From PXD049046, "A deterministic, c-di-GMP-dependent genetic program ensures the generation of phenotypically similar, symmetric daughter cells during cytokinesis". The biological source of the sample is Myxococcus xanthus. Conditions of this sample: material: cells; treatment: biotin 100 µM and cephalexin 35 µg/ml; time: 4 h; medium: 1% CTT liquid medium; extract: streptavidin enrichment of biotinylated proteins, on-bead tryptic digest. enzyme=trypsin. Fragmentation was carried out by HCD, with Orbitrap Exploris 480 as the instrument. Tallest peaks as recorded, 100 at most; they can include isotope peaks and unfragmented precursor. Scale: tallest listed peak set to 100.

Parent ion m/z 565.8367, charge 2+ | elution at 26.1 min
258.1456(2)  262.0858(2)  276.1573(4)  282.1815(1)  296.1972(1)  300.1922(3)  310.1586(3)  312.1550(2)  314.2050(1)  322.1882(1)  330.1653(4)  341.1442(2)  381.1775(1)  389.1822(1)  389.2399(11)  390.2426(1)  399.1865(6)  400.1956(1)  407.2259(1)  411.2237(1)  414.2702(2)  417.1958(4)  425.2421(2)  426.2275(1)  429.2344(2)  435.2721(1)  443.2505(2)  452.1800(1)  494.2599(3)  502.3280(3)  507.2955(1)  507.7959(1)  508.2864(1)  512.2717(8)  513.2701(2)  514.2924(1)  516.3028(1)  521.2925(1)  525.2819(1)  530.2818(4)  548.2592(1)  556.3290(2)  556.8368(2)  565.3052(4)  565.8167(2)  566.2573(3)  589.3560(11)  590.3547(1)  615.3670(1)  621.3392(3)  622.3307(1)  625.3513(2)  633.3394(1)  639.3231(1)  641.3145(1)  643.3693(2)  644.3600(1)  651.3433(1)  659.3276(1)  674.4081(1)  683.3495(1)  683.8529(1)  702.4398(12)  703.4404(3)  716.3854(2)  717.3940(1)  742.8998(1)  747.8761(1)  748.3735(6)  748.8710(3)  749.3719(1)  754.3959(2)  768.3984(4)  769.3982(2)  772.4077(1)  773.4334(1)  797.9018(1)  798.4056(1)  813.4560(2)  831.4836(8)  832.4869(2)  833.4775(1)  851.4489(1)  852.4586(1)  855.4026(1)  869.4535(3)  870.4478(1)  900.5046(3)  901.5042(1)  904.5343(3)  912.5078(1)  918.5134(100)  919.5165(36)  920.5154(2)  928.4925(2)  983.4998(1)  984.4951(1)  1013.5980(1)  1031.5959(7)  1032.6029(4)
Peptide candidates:
1) VISELSILEK	99%
Formula: C51H91N11O17
Monoisotopic mass: 1129.6594 Da
Error: -0.5 ppm
Intensity explained: 67%
Bonds covered: 8 of 9
Neutral mass: 1129.659 Da
Explained peaks: 258.15 [y2-H2O], 276.16 [y2], 282.18 [b3-H2O], 296.20 [int(LSI-H2O)], 300.19 [b3], 312.16 [int(ISE-H2O)], 314.21 [int(LSI)], 330.17 [int(ISE)], 389.24 [y3], 390.24 [y3+i], 411.22 [b4-H2O], 417.20 [int(SELS)], 429.23 [b4], 443.25 [int(ISEL)], 502.33 [y4], 507.30 [y9-H2O²⁺], 507.80 [y9-H2O²⁺+i], 516.30 [y9²⁺], 556.84 [prec-H2O²⁺], 589.36 [y5], 590.35 [y5+i], 702.44 [y6], 703.44 [y6+i], 831.48 [y7], 832.49 [y7+i], 900.50 [y8-H2O], 901.50 [y8-H2O+i], 918.51 [y8], 919.52 [y8+i], 920.52 [y8+2i], 1013.60 [y9-H2O], 1031.60 [y9], 1032.60 [y9+i]
Probable second peptide in the scan: M[Oxidation]NTFGELFR, charge 2, m/z 565.77; its peaks: 262.09 [b2], 322.19 [y2], 435.27 [y3], 621.34 [y5], 869.45 [y7], 983.50 [y8]